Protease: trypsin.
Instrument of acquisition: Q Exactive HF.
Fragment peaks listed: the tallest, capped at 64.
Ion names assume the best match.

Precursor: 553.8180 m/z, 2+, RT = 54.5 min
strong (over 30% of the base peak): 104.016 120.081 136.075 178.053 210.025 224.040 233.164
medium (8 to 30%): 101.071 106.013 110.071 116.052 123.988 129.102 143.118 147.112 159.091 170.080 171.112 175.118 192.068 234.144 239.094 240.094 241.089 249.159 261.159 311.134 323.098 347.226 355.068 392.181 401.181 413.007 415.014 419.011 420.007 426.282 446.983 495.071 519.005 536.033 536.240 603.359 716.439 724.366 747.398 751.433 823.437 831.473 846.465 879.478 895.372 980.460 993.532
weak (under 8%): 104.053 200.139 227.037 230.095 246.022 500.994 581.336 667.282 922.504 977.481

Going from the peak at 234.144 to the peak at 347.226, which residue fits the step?
Between the peaks lies a gap of 113.082, matching leucine or isoleucine (L/I), for which the residue mass is 113.084.

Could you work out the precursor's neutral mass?
It is 1105.621 Da, since (m/z − 1.00728) × 2 gives that value.

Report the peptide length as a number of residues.
Residues: 9.

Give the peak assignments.
y1 147.112; y2 234.144; y3 347.226; y6 747.398; y7 846.465; y8 993.532; b2 261.159; y1-18 129.102; a2 233.164; internal VDW 401.181; immonium F 120.081; immonium W 159.091

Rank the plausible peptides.
LFVDWVLSK, 99%

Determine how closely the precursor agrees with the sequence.
Compared with the calculated m/z (553.8159), the error amounts to +3.9 ppm.

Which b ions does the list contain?
b2.